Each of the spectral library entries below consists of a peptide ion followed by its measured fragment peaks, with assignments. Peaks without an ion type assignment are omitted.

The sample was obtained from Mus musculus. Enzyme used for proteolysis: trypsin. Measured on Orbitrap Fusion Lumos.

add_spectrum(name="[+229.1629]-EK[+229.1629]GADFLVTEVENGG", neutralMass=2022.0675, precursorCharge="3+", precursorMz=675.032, msms=[(102.055, 7, "Imm-E"), (183.112, 5, "internal VT-H2O"), (201.123, 4, "internal VT"), (229.093, 4, "y3-H2O"), (229.118, 4, "internal EV"), (230.077, 4, "y3-NH3"), (230.170, 15, "cleaved tag"), (231.097, 7, "internal TE"), (247.103, 10, "y3"), (376.146, 6, "y4"), (480.281, 44, "b5++"), (553.815, 48, "b6++"), (610.358, 100, "b7++"), (659.892, 65, "b8++"), (701.410, 45, "b9-H2O++"), (710.415, 29, "b9++"), (765.932, 22, "b10-H2O++"), (774.937, 38, "b10++"), (824.472, 6, "b11++"), (959.557, 4, "b5"), (1106.625, 4, "b6"), (1219.707, 4, "b7")])
Confidence in the match: 0.99